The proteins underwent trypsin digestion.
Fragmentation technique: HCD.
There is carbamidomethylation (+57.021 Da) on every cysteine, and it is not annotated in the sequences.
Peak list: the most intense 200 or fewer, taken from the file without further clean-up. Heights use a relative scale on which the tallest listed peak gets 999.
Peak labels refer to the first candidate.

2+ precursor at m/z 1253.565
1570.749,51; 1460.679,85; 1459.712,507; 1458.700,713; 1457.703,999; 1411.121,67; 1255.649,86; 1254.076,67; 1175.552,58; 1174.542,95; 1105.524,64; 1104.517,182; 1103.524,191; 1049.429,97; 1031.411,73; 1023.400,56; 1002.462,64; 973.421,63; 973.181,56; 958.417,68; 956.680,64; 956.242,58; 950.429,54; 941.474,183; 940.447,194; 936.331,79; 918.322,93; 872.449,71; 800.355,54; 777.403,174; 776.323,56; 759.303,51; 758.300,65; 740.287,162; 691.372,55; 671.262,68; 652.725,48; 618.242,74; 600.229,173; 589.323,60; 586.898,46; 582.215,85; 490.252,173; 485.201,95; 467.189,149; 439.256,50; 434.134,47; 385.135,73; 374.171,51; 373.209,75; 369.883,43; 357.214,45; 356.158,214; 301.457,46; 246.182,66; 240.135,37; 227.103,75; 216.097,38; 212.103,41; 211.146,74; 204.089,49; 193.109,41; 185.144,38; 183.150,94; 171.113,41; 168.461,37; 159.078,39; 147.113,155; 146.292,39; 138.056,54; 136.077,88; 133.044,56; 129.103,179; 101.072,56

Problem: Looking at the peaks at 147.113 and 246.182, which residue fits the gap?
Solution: The two peaks differ by 99.069; this matches valine (V), residue mass 99.068.

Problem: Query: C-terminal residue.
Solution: K (lysine).

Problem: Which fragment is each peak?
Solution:
- y1, 147.113
- y2, 246.182
- y4, 490.252
- y5, 589.323
- y7, 777.403
- y8, 940.447
- y9, 1103.524
- y10, 1174.542
- y12, 1457.703
- y13, 1570.749
- y17++, 1002.462
- b3, 216.097
- b5, 374.171
- b7, 618.242
- b9, 776.323
- b10, 936.331
- b11, 1049.429
- y1-H2O, 129.103
- y3-H2O, 357.214
- b5-H2O, 356.158
- b6-H2O, 485.201
- b7-H2O, 600.229
- b9-H2O, 758.300
- b10-H2O, 918.322
- b11-H2O, 1031.411
- int GT, 159.078
- int IP-CO, 183.150
- int IP, 211.146
- int DSAC, 434.134
- imm(C(cam)), 133.044
- imm(Y), 136.077
- b9-H2O isotope, 759.303
- y10 isotope, 1175.552
- y12 isotope, 1458.700
- y12 2nd isotope, 1459.712

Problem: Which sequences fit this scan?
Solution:
  SGAGTEDSACIPWAYYSTVDQ(+0.98)VK [near certain]

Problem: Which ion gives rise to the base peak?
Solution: The ion y12 accounts for m/z 1457.703: the last 12 residues (PWAYYSTVDQVK), charge 1+.

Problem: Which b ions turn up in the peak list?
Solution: b3, b5, b7, b9, b10 and b11.

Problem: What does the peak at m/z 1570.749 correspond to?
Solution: m/z 1570.749 is labelled y13, which refers to the last 13 residues (IPWAYYSTVDQVK), charge 1+.